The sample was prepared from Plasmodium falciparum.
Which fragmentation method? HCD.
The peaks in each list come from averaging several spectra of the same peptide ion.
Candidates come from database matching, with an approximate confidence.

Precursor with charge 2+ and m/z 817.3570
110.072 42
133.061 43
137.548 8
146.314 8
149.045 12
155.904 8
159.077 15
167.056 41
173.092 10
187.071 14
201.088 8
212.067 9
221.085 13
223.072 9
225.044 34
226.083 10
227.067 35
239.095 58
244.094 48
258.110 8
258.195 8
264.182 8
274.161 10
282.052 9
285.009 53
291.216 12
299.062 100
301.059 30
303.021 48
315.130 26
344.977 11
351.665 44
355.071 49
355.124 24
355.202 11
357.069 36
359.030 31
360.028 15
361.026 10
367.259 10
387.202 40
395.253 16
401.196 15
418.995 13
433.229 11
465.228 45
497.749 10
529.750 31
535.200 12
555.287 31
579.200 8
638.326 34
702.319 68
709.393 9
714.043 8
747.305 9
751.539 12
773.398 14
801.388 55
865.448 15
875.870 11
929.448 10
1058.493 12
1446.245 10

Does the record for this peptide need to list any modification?
Yes. Modification(s): an iTRAQ 4-plex tag on the N-terminus, carbamidomethylation on C3 and oxidation on M4.

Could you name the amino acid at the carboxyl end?
Asparagine, symbol N.

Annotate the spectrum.
133.06 → y1+
258.20 → b1+
395.25 → b2+
555.29 → b3+
702.32 → b4+
801.39 → b5+
929.45 → b6+
465.23 → b6++
1058.49 → b7+
529.75 → b7++
244.09 → y2-H2O+
315.13 → y3-H2O+
638.33 → b4-CH4SO+
865.45 → b6-CH4SO+
367.26 → a2+
773.40 → a5+
535.20 → C[+57.0215]M[+15.9949]VQ internal
110.07 → immonium H

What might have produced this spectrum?
[+144.1021]-LHC[+57.0215]M[+15.9949]VQEQDAEN
Chance of being right: 99%
Lower-ranked matches: none close